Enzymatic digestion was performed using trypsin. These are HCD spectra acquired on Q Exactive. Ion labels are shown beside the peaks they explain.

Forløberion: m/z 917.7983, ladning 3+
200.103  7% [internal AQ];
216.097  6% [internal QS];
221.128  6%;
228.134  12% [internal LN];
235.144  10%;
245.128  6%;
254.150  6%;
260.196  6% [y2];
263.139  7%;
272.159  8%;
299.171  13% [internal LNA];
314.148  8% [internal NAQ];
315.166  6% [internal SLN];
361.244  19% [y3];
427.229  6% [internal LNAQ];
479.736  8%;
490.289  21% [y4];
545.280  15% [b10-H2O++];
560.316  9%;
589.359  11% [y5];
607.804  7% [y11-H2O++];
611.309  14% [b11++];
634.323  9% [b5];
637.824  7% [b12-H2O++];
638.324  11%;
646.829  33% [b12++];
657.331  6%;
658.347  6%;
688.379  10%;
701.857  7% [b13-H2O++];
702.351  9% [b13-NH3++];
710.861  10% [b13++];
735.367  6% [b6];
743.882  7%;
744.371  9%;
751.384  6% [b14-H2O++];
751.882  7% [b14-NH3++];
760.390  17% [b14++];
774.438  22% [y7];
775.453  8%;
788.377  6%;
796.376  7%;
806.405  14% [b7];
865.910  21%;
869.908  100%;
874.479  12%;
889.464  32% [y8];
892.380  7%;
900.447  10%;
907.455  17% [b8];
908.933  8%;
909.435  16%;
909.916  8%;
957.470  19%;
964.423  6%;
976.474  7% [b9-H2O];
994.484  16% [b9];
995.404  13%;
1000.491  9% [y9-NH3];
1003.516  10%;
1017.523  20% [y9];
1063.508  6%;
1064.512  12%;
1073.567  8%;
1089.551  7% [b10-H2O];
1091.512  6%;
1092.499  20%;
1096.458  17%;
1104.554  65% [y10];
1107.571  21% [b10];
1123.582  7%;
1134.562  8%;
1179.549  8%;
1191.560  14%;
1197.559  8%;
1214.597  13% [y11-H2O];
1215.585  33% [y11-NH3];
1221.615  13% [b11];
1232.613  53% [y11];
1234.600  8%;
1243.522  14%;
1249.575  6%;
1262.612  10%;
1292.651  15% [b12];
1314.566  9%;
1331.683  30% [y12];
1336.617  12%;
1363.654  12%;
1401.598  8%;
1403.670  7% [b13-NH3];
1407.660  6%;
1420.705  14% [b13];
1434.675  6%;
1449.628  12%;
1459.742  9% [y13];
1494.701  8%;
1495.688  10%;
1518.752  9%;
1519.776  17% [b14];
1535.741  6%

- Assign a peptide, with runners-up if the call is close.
  #1 KTFQETATSLNAQVQSQDGQVETLK | confident, 99%

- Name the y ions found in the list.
  y2, y3, y4, y5, y7, y8, y9, y10, y11, y12 and y13.

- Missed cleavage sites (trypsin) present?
  1, on the C-terminal side of K1.

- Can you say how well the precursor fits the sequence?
  The theoretical value, m/z 917.7980, yields a relative error of +0.3 ppm.

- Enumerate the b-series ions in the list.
  b5, b6, b7, b8, b9, b10, b11, b12, b13 and b14.